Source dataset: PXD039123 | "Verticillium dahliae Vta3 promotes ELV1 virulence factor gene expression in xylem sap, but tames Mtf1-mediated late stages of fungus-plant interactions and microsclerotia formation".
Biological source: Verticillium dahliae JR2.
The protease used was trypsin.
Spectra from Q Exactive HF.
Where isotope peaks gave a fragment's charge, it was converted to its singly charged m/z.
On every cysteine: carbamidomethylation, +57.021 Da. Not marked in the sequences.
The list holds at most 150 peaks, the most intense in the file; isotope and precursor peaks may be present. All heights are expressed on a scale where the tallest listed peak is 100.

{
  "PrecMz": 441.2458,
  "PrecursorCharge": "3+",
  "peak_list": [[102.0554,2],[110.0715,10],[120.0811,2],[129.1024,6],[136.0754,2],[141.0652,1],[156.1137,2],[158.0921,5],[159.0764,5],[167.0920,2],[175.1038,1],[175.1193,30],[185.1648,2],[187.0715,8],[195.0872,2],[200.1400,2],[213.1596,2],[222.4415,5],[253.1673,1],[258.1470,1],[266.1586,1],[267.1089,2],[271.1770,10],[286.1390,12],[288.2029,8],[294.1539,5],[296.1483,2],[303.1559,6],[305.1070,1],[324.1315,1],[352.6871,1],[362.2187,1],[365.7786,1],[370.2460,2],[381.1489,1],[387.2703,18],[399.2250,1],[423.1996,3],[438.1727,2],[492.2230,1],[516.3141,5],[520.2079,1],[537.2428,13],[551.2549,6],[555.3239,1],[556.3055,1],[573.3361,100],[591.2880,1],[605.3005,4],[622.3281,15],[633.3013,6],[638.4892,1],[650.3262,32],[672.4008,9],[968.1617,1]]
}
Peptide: VGHENLVGEVIR
Confidence in the match: confident, 99%
Modified residues: none
Elemental formula: C57H96N18O18
Calculated monoisotopic mass: 1320.7150 Da
Precursor error: +0.4 ppm
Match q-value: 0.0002
Residues whose order the peaks leave open: V1-H3
Matched peaks: 573.34: y5, 650.33: b6, 175.12: y1, 387.27: y3, 622.33: a6, 537.24: b5, 286.14: int VGE, 110.07: Imm-H, 271.18: y2-NH3, 672.40: y6, 187.07: int GE, 288.20: y2, 129.10: a2, 633.30: b6-NH3, 516.31: y4, 159.08: int GE-CO, 294.15: b3, 158.09: y1-NH3, 423.20: b4, 185.16: int LV-CO, 438.17: int GHEN, 195.09: int GH, 213.16: int LV, 102.06: Imm-E, 370.25: y3-NH3, 167.09: int GH-CO, 267.11: int HE, 556.31: y5-NH3, 381.15: int HEN, 324.13: int GHE, 266.16: a3, 399.23: int LVGE, 555.32: y5-H2O